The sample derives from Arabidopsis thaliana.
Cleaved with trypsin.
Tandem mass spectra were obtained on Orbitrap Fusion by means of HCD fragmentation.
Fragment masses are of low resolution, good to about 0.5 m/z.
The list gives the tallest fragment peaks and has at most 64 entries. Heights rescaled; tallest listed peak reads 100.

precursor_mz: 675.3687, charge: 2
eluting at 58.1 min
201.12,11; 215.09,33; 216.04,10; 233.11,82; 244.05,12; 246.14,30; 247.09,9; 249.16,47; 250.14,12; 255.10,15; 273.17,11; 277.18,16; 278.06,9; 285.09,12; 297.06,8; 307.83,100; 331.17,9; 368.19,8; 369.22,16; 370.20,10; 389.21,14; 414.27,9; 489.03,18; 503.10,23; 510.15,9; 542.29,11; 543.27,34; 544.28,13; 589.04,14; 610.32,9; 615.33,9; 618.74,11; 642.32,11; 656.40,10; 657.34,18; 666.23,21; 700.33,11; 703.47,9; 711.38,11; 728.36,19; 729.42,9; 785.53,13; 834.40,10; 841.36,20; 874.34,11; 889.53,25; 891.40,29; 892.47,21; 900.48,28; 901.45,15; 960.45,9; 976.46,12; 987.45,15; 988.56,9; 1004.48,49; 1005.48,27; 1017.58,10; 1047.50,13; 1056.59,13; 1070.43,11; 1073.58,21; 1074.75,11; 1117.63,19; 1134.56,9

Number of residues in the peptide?
It contains 12 residues.

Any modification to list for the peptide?
No, none to report.

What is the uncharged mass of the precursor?
M = (m/z − 1.00728) × 2 = 1348.723 Da.

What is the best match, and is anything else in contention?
{"IYADKENGIITL": 0.99}

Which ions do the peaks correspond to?
215.09 (y2-H2O); 233.11 (y2); 249.16 (a2); 277.18 (b2); 666.23 (p-H2O++); 834.40 (b7); 874.34 (b8-NH3); 891.40 (b8); 892.47 (b8 isotope); 987.45 (b9-NH3); 988.56 (b9-NH3 isotope); 1004.48 (b9); 1005.48 (b9 isotope); 1056.59 (y10-NH3); 1073.58 (y10); 1074.75 (y10 isotope); 1117.63 (b10)

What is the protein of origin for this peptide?
Heat shock protein 90-6, mitochondrial (HSP90-6, F4JFN3), residues 157 to 168; the same sequence is also encoded elsewhere (other genes: 4).

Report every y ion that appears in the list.
y2 and y10.

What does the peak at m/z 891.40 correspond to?
The ion at m/z 891.40 is b8, corresponding to the first 8 residues (IYADKENG), charge 1+.